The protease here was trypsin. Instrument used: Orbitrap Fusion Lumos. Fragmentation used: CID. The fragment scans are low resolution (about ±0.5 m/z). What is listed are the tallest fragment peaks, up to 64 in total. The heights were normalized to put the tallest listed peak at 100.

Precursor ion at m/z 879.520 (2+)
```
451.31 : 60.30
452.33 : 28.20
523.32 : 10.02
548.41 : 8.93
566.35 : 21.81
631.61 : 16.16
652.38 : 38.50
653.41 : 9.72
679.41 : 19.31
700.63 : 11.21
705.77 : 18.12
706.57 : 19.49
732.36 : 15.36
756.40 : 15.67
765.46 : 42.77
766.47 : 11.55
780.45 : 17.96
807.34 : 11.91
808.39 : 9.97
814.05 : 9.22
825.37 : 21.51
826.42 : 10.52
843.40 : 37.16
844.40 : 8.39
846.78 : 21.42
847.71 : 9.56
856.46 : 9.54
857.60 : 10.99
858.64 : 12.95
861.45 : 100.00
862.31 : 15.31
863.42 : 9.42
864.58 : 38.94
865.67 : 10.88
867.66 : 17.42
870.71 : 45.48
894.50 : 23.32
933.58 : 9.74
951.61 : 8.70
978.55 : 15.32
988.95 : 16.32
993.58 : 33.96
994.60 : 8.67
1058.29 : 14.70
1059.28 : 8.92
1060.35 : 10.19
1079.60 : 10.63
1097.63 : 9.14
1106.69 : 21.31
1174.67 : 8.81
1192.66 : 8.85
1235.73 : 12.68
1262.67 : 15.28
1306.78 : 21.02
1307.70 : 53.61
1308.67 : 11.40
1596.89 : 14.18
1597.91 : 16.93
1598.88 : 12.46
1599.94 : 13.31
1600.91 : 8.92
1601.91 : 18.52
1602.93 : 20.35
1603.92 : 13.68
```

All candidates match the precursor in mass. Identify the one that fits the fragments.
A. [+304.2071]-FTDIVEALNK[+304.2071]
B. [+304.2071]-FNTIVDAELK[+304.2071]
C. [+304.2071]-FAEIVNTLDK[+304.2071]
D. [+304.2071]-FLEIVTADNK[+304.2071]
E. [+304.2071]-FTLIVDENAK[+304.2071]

The answer is C, [+304.2071]-FAEIVNTLDK[+304.2071].

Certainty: very strong
Peak identities:
451.31	y(1)
1307.70	b(9)
870.71	p-H2O^2
765.46	b(4)
864.58	b(5)
652.38	b(3)
993.58	y(6)
452.33	b(1)
894.50	y(5)
566.35	y(2)
1106.69	y(7)
1306.78	y(9)
679.41	y(3)
780.45	y(4)
978.55	b(6)
1235.73	y(8)
766.47	b(4) isotope
1308.67	b(9) isotope
865.67	b(5) isotope
1079.60	b(7)
523.32	b(2)
653.41	b(3) isotope
1192.66	b(8)
1174.67	b(8)-H2O
994.60	y(6) isotope